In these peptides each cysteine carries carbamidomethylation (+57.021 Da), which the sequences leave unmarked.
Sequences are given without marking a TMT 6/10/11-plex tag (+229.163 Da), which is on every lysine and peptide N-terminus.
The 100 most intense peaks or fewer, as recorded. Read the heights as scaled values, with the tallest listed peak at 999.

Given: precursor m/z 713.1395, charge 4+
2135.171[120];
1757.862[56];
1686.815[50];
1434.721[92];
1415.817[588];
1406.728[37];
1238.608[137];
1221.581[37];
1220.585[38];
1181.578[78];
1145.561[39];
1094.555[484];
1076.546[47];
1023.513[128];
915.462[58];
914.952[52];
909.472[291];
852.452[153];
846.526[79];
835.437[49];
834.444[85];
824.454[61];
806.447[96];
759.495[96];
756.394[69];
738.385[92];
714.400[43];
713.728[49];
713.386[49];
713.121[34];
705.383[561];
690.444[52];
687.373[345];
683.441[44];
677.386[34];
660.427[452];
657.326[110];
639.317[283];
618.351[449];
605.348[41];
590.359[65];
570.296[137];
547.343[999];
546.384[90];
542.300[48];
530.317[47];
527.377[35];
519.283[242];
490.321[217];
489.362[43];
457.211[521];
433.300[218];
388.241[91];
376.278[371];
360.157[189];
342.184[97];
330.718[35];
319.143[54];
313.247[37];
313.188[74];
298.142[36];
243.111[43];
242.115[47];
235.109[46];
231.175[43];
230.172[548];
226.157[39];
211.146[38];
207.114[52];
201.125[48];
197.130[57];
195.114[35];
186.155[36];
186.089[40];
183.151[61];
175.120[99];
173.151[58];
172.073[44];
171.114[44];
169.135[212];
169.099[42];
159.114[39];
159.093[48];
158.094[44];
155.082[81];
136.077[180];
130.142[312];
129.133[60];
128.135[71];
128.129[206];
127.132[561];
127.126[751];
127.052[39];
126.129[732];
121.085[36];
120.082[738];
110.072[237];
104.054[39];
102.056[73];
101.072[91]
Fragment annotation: 104.054 M immonium; 120.082 F immonium; 121.085 F immonium M+1; 126.129 tag reporter; 127.126 tag reporter; 127.132 tag reporter; 128.129 tag reporter; 128.135 tag reporter; 129.133 tag reporter; 130.142 tag reporter; 155.082 internal GP; 158.094 internal NA-CO; 169.135 internal PV-CO; 171.114 internal LG; 172.073 internal GN; 186.089 internal NA; 195.114 internal PP; 197.130 internal PV; 201.125 internal LS; 207.114 internal SF-CO; 230.172 whole tag; 231.175 whole tag M+1; 235.109 internal SF; 242.115 internal SGP; 243.111 internal GNA; 319.143 internal FGN; 330.718 y4 2+; 342.184 internal PPF; 360.157 internal PFD; 376.278 y1; 388.241 b2; 457.211 internal PPFD; 490.321 y2; 519.283 b3; 530.317 y3-NH3; 547.343 y3; 570.296 internal PPFDL; 590.359 a4; 618.351 b4; 657.326 internal PPFDLS; 660.427 y4; 677.386 a5; 687.373 b5-H2O; 705.383 b5; 759.495 y5; 824.454 a6; 834.444 b6-H2O; 846.526 y6; 852.452 b6; 909.472 b7; 1023.513 b8; 1076.546 b9-H2O; 1094.555 b9; 1181.578 b10; 1220.585 b11-H2O; 1221.581 b11-H2O M+1; 1238.608 b11; 1406.728 a13; 1415.817 y11; 1434.721 b13
Match: GTMVSFGNASGPVPPFDLSVLGNK
Posterior probability: 99%
Modified residues: only the fixed ones
Formula: C123[13C]8H207N29[15N]2O37S
Monoisotopic mass: 2848.5199 Da
Precursor error: +3.2 ppm
Bond coverage: 17 of 23
Species: Cupriavidus necator
Stretches of unproven order: G1-T2, P12-V13, P14-L18

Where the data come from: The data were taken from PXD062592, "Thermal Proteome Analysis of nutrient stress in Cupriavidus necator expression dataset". Sample from Cupriavidus necator H16. Cells lysed in urea or heated over a 30–100 °C gradient then lysed; tryptic digestion, TMT-10plex labelling for thermal profiling; nano-LC C18, 300 min gradient; Q Exactive positive mode, top-12 DDA HCD; MaxQuant search. Experimental condition: strain: H16; material: cells. Peptides were produced with trypsin as the protease. Tandem mass spectra were obtained on Q Exactive. Fragment m/z values are singly charged equivalents where a charge could be assigned, and as recorded otherwise.